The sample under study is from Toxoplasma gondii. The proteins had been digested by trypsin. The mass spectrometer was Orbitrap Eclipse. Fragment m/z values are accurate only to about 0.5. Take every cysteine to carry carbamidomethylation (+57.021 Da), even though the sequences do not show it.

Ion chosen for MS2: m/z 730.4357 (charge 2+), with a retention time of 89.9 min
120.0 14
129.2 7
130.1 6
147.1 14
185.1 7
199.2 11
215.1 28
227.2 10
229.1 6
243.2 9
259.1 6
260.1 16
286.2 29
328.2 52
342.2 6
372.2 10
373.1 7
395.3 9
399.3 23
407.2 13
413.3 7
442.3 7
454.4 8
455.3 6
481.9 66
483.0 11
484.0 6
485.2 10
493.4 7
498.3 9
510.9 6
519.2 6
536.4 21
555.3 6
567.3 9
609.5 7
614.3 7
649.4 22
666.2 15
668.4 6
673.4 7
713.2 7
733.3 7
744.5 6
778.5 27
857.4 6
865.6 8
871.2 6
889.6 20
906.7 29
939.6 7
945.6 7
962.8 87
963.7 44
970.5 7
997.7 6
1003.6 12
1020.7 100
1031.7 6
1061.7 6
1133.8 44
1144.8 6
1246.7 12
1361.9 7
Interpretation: IGDLHPQIVNLLK
Conf.: fairly high
Lower-ranked matches: nothing close
Chemical formula: C67H114N18O18 | Precursor error: +0.7 ppm | Explained intensity: 14% | Bond coverage: 5 of 12 | Measured neutral mass: 1458.857 Da | Order not fixed by the main ion series: I1-D3, P6-L11
Annotated peaks: 129.2 y1-H2O, 147.1 y1, 243.2 y2-NH3, 260.1 y2, 286.2 b3, 399.3 b4, 536.4 b5, 744.5 b7-NH3, 857.4 b8-NH3, 945.6 a9, 1061.7 y9